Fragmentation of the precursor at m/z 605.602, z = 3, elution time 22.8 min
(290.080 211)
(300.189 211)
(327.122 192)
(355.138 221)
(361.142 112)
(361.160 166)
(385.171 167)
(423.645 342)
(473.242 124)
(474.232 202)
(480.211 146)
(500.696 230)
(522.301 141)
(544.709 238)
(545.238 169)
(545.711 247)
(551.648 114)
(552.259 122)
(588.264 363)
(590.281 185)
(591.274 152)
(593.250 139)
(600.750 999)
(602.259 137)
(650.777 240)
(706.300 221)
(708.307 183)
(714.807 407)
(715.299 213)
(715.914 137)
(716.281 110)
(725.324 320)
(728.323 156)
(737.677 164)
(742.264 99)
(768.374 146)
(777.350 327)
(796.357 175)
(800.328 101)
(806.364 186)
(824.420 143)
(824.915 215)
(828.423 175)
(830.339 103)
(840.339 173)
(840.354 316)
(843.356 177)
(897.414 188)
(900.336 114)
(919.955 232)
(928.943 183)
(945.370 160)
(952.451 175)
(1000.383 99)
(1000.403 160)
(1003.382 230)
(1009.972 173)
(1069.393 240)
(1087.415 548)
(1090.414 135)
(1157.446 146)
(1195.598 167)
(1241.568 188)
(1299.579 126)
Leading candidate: ILC(cam)EVLSC(cam)DHN(deam)GGSPR
How sure: fairly high, 90%
PTMs: carbamidomethylation on C3, carbamidomethylation on C8 and deamidation on N11
Elemental formula: C73H119N23O27S2
Theoretical neutral mass: 1813.8087 Da
Matched intensity: 34%
Measured neutral mass: 1813.784 Da
Order not shown by the fragments: I1-C3, G12-R16
Fragment assignments: 300.189 -> internal VLS, 473.242 -> y5, 500.696 -> y9++, 588.264 -> y6, 600.750 -> y11++, 706.300 -> y13-NH3++, 708.307 -> y7-NH3, 714.807 -> y13++, 725.324 -> y7, 840.354 -> y8, 1000.383 -> y9, 1069.393 -> y10-H2O, 1087.415 -> y10, 1299.579 -> y12

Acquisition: Enzyme used for proteolysis: trypsin. For these measurements the instrument was timsTOF Pro.